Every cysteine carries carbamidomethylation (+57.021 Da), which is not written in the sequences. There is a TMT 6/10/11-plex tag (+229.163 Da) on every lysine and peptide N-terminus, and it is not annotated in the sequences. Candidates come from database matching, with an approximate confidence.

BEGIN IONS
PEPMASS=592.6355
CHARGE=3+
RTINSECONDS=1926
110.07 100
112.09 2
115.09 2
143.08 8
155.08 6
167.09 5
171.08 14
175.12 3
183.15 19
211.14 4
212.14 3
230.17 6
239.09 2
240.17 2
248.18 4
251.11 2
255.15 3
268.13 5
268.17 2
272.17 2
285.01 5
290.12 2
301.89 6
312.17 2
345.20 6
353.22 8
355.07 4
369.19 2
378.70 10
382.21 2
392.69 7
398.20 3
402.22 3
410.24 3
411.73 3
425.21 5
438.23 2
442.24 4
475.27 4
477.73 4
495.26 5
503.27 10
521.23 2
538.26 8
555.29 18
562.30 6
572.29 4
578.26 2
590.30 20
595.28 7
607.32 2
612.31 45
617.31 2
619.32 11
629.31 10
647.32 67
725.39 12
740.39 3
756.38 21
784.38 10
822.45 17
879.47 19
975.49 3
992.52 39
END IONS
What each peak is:
175.12,y1 +R
272.17,y2 +P
442.24,y4 +P(ox)G
555.29,y5 +P(ox)
612.31,y6 +G
725.39,y7 +I
822.45,y8 +P
411.73,y8 2+
879.47,y9 +G
992.52,y10 +P(ox)
345.20,b1 +D
402.22,b2 +G
503.27,b3 +T
590.30,b4 +S
647.32,b5 +G
784.38,b6 +H
392.69,b6 2+
477.73,b8 2+ +P(ox)G
255.15,y2-NH3
312.17,y3-NH3
425.21,y4-NH3
538.26,y5-NH3
595.28,y6-NH3
975.49,y10-NH3
572.29,b4-H2O
629.31,b5-H2O
475.27,a3
562.30,a4
619.32,a5
756.38,a6
143.08,int. P(ox)G-CO
155.08,int. GP
171.08,int. P(ox)G
183.15,int. PI-CO
211.14,int. PI
251.11,int. HP(ox)
268.13,int. P(ox)GP
268.17,int. GPI
438.23,int. P(ox)GPIG
110.07,imm. H
112.09,imm. R-NH3
230.17,intact tag
Best hit: DGTSGHP(ox)GPIGP(ox)P(ox)GPR
Est. probability: 75%
Precursor neutral mass: 1774.885 Da

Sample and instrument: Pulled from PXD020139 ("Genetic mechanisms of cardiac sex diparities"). The biological material was derived from Mus musculus. Conditions of this sample: material: heart; mixed conditions: sexes and strains or genotypes in one TMT set; fraction: 3. Proteolytic enzyme: trypsin. Mass spectrometer Q Exactive HF, fragmentation HCD.